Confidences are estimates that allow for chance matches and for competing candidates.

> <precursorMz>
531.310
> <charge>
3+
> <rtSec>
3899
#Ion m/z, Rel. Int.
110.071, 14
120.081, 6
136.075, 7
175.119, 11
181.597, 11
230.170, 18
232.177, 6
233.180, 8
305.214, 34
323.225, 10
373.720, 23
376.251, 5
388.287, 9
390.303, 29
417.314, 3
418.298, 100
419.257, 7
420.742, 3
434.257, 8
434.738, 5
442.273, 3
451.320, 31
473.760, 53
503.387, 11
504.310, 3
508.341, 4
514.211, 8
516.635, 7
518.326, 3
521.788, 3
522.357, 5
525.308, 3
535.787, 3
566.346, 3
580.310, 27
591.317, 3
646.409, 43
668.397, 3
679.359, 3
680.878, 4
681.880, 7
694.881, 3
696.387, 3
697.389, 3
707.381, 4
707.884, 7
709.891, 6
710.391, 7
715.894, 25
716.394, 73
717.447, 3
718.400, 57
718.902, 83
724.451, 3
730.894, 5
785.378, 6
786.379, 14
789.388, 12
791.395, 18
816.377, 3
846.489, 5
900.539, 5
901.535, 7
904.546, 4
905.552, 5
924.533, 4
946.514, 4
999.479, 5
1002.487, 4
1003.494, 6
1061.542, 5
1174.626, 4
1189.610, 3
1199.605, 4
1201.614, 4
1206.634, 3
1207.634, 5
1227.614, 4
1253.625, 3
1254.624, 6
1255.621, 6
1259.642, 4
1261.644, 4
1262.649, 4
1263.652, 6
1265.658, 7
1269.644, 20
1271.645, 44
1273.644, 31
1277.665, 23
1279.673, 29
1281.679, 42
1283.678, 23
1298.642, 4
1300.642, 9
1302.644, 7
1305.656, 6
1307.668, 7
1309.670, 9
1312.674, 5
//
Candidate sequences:
1) (+304.21)-LIDAETTAK(+304.21) with a sodium ion in place of a proton (+21.982 Da) (unlocalised) (confidence 90%)
Protein match: Triokinase/FMN cyclase (Tkfc, Q8VC30); Protein's organism: Mus musculus; Neutral mass: 1590.908 Da
Peaks accounted for:
418.30,b1
473.76,y6(2+)
646.41,b3
305.21,intact tag
451.32,y1
390.30,a1
503.39,a2
1061.54,y7
522.36,y2
1174.63,y8
946.51,y6
525.31,p-H2O(3+)
717.45,b4
724.45,y4

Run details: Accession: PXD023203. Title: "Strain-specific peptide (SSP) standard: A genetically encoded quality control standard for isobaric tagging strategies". Species: Mus musculus. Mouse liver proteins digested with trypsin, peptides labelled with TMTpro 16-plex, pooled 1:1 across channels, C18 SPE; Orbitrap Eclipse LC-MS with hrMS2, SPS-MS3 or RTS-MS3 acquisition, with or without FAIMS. Experimental condition: material: liver; mixed channels: liver from 8 mouse strains (129S1/SvImJ, A/J, C57BL/6J, CAST/EiJ, NOD/ShiLtJ, NZO/HlLtJ, PWK/PhJ, WSB/EiJ). The digestion used trypsin. How were the spectra acquired? On Orbitrap Eclipse, using HCD.